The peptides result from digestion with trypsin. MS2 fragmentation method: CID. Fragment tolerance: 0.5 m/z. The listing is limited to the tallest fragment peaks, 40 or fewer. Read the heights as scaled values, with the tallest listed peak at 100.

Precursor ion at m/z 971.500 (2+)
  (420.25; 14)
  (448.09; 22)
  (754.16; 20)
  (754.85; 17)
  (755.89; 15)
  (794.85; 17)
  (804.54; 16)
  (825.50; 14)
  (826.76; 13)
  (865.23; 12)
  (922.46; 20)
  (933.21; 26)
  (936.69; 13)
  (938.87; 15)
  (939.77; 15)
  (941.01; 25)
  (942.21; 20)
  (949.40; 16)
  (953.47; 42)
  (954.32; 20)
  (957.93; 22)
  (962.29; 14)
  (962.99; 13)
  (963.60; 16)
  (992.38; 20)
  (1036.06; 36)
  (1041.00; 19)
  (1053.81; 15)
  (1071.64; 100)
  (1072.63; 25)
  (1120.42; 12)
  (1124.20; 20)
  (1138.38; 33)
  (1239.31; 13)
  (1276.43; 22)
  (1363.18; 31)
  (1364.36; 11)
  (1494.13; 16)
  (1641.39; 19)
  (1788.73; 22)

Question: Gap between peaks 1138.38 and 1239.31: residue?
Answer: The peaks are 100.93 apart, matching threonine (T) with residue mass 101.05.

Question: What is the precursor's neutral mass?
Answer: Multiplying (m/z − 1.00728) by 2 gives a neutral mass of 1940.985 Da.

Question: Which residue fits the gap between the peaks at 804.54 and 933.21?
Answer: For a gap of 128.67, the match is glutamate (E), with residue mass 129.04.

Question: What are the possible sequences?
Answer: [+229.1629]-AFMSQQSETSLQSIR
Match confidence: very high

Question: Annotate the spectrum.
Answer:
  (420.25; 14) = a2
  (448.09; 22) = b2
  (754.16; 20) = ?
  (754.85; 17) = ?
  (755.89; 15) = ?
  (794.85; 17) = ?
  (804.54; 16) = y7
  (825.50; 14) = ?
  (826.76; 13) = ?
  (865.23; 12) = ?
  (922.46; 20) = b6
  (933.21; 26) = y8
  (936.69; 13) = ?
  (938.87; 15) = ?
  (939.77; 15) = ?
  (941.01; 25) = ?
  (942.21; 20) = ?
  (949.40; 16) = ?
  (953.47; 42) = ?
  (954.32; 20) = ?
  (957.93; 22) = ?
  (962.29; 14) = parent-H2O²⁺
  (962.99; 13) = ?
  (963.60; 16) = ?
  (992.38; 20) = b7-NH3
  (1036.06; 36) = ?
  (1041.00; 19) = ?
  (1053.81; 15) = ?
  (1071.64; 100) = ?
  (1072.63; 25) = ?
  (1120.42; 12) = b8-H2O
  (1124.20; 20) = ?
  (1138.38; 33) = b8
  (1239.31; 13) = b9
  (1276.43; 22) = y11
  (1363.18; 31) = ?
  (1364.36; 11) = ?
  (1494.13; 16) = ?
  (1641.39; 19) = y14
  (1788.73; 22) = ?

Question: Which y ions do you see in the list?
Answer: y7, y8, y11 and y14.

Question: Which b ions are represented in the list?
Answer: b2, b6, b8 and b9.

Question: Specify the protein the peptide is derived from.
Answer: Lysosomal-trafficking regulator (Lyst, P97412, Mus musculus), residues 1083 to 1097.